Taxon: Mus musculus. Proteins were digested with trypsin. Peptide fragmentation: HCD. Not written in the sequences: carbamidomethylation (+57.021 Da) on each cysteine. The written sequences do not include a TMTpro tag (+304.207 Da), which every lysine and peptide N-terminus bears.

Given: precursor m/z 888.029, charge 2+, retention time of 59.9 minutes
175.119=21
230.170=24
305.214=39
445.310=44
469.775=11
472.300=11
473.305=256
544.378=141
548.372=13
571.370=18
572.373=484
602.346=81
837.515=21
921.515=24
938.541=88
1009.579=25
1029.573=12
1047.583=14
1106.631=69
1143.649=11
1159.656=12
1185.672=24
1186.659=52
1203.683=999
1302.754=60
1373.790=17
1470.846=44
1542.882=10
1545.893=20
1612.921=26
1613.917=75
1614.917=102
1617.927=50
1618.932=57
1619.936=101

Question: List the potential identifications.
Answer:
1. PAVPPAPGPGQLTLR, high, 99%

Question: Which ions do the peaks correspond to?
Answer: y1 = 175.119, intact tag = 305.214, a2 = 445.310, y9 2+ = 469.775, b2 = 473.305, a3 = 544.378, b3 = 572.373, y12 2+ = 602.346, b6 = 837.515, y9-NH3 = 921.515, y9 = 938.541, y10 = 1009.579, y11 = 1106.631, y12-H2O = 1185.672, y12-NH3 = 1186.659, y12 = 1203.683, y13 = 1302.754, y14 = 1373.790